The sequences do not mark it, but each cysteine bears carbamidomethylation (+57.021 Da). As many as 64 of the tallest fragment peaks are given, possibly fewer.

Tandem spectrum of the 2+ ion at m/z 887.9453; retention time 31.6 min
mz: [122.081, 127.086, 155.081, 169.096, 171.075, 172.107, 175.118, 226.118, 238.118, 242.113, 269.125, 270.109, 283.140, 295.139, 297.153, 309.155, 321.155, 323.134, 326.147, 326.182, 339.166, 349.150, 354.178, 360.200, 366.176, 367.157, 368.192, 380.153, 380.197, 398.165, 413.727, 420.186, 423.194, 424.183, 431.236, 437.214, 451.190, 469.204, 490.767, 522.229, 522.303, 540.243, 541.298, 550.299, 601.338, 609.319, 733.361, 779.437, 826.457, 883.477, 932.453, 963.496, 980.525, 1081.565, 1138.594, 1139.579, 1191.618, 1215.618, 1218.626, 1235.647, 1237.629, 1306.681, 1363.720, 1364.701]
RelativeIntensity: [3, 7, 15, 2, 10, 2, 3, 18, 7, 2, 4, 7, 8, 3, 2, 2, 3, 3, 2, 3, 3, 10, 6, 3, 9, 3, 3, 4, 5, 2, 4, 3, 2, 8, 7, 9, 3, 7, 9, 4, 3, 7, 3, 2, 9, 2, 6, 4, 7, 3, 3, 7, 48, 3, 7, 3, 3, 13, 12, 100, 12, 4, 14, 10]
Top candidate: ADGPAGAPGTPGPQGIAGQR [99%]
Modified residues: none
Calculated mass: 1773.8758 Da
Mass error: +0.1 ppm
Explained intensity: 68%
Bond coverage: 12 of 19
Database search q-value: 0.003
Protein's organism: Homo sapiens
What each peak is:
| m/z | ion |
|---|---|
| 127.086 | int. GP-CO |
| 155.081 | int. GP |
| 169.096 | int. PA |
| 175.118 | y1 |
| 226.118 | int. PQ |
| 270.109 | int. DGP |
| 283.140 | int. GPQ |
| 297.153 | int. PAGA |
| 323.134 | b4-H2O |
| 360.200 | y3 |
| 431.236 | y4 |
| 437.214 | int. PGPQG |
| 451.190 | b6-H2O |
| 469.204 | b6 |
| 490.767 | y10++ |
| 522.229 | b7-H2O |
| 540.243 | b7 |
| 541.298 | y11++ |
| 550.299 | int. PGPQGI |
| 601.338 | y6 |
| 609.319 | y13-H2O++ |
| 826.457 | y8 |
| 883.477 | y9 |
| 963.496 | y10-NH3 |
| 980.525 | y10 |
| 1081.565 | y11 |
| 1138.594 | y12 |
| 1218.626 | y13-NH3 |
| 1235.647 | y13 |
| 1306.681 | y14 |
| 1363.720 | y15 |

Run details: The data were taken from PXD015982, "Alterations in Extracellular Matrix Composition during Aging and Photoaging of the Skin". The sample analysed here came from Homo sapiens. Protease used: trypsin. Which instrument? LTQ Orbitrap Velos.